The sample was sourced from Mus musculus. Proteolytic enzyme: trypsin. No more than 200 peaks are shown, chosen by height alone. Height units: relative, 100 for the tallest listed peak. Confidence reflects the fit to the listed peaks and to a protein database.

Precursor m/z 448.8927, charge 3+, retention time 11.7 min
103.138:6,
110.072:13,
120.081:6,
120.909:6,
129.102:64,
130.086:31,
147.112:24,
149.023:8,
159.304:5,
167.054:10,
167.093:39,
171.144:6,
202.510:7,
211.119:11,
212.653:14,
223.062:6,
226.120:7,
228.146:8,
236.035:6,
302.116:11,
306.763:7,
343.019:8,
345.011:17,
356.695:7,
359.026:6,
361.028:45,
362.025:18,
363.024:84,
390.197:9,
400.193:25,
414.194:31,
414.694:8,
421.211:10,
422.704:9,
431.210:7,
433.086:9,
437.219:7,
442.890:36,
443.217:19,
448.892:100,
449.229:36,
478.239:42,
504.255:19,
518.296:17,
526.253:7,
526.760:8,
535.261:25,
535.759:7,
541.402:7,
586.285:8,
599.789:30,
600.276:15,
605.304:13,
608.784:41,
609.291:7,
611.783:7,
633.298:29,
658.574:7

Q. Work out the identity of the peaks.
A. H immonium (110.07); F immonium (120.08); y1-H2O (129.10); y1-NH3 (130.09); y1 (147.11); b2-NH3 (211.12); b2 (228.15); y5^2+ (356.70); y3 (390.20); b6^2+ (414.19); b6^2+ 13C (414.69); y6^2+ (421.21); precursor-H2O^3+ (442.89); precursor-NH3^3+ (443.22); precursor^3+ (448.89); precursor^3+ 13C (449.23); b7^2+ (478.24); b4 (504.26); y4 (518.30); b8-H2O^2+ (526.25); b8^2+ (535.26); b8^2+ 13C (535.76); b9^2+ (599.79); a5 (605.30); b5 (633.30)

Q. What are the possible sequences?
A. ARFEEH[+57.0215]KNEK, 0.90

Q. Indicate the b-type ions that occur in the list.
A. b2, b4, b5, b6, b7, b8 and b9.

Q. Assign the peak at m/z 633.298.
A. Peak m/z 633.298 -> b5: the first 5 residues (ARFEE), charge 1+.